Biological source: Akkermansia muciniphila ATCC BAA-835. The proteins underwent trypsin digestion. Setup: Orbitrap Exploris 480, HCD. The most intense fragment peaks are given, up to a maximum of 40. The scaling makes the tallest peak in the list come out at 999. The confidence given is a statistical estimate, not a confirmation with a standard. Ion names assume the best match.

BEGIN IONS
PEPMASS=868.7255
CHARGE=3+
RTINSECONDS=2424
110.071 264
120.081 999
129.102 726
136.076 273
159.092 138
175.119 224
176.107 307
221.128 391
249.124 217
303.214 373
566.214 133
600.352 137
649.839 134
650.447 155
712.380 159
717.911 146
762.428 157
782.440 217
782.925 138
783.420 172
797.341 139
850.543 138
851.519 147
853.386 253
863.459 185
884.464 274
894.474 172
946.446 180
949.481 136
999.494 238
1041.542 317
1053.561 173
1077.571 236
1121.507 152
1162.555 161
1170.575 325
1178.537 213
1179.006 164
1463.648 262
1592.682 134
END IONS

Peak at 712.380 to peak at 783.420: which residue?
The peaks are 71.040 apart, matching alanine (A) with residue mass 71.037.

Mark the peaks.
ion	m/z
y(1)	175.119
y(2)	303.214
y(5)	712.380
y(6)	783.420
y(7)	884.464
y(8)	999.494
y(9)	1162.555
y(12)	1463.648
y(13)	1592.682
y(14)^2	853.386
y(16)^2	946.446
y(20)^2	1178.537
b(2)	249.124
b(5)	566.214
a(2)	221.128
immonium F	120.081
immonium Y	136.076

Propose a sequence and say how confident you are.
FTDSDFSVLEGDEYDTAFFDKR (high, 90%)

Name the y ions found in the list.
y1, y2, y5, y6, y7, y8, y9, y12, y13, y14, y16 and y20.

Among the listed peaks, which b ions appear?
b2 and b5.

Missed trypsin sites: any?
1, after K21.